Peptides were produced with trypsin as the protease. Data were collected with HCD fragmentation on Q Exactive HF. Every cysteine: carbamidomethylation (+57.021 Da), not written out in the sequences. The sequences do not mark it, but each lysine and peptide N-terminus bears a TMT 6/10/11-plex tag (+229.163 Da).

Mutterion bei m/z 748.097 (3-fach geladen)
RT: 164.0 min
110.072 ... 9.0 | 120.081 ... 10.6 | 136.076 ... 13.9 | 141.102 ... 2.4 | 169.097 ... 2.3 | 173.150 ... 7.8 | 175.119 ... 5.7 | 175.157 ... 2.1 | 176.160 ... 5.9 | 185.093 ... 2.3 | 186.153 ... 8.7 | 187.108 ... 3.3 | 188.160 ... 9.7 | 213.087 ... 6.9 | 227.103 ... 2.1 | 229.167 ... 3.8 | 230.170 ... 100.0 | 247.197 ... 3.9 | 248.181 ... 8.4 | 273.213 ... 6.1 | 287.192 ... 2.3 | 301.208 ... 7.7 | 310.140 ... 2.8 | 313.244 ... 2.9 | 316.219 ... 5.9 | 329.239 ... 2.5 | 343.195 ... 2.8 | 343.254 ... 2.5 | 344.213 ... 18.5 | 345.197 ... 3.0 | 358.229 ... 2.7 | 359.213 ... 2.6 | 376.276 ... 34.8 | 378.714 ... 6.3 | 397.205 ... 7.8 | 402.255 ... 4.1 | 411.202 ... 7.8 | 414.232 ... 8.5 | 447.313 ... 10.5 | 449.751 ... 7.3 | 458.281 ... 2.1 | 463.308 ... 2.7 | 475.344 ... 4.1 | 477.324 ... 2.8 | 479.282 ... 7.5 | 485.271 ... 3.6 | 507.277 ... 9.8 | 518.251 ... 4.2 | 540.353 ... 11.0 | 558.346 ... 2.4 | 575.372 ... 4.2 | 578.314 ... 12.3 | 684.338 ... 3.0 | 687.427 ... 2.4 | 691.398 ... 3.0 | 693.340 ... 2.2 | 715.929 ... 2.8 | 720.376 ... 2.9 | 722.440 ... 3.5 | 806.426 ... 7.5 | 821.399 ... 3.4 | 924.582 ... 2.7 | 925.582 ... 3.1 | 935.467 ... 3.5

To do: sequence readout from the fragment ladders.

With m/z 748.097 and charge 3+, the precursor has a neutral mass of 2241.269 Da.

y ladder, read from the C-terminal end, beginning with water plus a proton (19.018):
y1 376.276: +357.258 = K(+229.16)
y2 447.313: +71.037 = A
y3 575.372: +128.059 = Q
y4 722.440: +147.068 = F
MH+ minus the last y ion: 1519.84 = a stretch that the mass alone does not identify

Beginning at a proton (1.007), read the b ions from the N-terminus:
b1 344.213: +343.206 = N with the terminal +229.16
b2 507.277: +163.064 = Y
b3 578.314: +71.037 = A
b4 691.398: +113.084 = L/I
b5 806.426: +115.028 = D
b6 935.467: +129.041 = E

Given the precursor mass, the b ion at 935.467 and the y ion at 722.440 break bonds that are 585.38 apart: a stretch that the mass alone does not identify

From these steps alone: NYALDE<585.38>FQAK. Any L could be I.

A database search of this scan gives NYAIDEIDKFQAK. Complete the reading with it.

585.38 = IDK[+229.1629] (calculated 585.369)
The whole peptide comes to 2241.261 Da, against 2241.269 measured.

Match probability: 99%
Ions assigned: y1 376.276, y2 447.313, y3 575.372, y4 722.440, y5++ 540.353, b1 344.213, b2 507.277, b3 578.314, b4 691.398, b5 806.426, b6 935.467, y3-NH3 558.346, a1 316.219, a2 479.282, immonium F 120.081, immonium Y 136.076, whole tag 230.170